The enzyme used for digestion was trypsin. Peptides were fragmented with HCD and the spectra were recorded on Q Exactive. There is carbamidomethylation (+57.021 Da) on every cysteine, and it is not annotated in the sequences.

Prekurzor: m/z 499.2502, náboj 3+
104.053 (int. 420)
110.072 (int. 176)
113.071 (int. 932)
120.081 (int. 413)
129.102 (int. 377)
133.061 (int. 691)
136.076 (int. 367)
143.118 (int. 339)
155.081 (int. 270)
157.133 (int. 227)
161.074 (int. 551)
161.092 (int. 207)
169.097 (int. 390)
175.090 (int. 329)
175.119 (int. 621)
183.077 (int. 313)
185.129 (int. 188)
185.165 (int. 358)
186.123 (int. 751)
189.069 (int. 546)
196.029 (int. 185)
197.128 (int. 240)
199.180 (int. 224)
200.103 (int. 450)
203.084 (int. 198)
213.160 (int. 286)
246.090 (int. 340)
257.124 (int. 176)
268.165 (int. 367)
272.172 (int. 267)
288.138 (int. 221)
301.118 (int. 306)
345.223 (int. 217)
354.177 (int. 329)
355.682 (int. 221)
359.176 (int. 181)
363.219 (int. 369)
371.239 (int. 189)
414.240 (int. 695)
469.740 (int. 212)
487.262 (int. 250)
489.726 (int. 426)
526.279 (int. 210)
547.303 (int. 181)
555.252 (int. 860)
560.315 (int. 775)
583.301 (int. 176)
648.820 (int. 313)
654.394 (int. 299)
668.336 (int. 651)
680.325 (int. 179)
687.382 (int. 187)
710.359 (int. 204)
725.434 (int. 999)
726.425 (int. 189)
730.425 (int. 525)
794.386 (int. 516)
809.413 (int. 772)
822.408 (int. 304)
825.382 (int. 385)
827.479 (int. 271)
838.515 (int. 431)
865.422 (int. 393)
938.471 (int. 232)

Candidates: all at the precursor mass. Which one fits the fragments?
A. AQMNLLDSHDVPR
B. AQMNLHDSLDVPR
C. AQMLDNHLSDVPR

Option A, AQMNLLDSHDVPR.

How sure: 99%
Ion assignments: 186.123 (y3++) | 175.119 (y1) | 200.103 (b2) | 104.053 (imm M) | 825.382 (y7) | 648.820 (y11++) | 183.077 (b2-NH3) | 272.172 (y2) | 938.471 (y8) | 355.682 (y6++) | 469.740 (y8++) | 526.279 (y9++) | 710.359 (y6) | 371.239 (y3) | 359.176 (internal-MNL) | 583.301 (y10++) | 110.072 (imm H)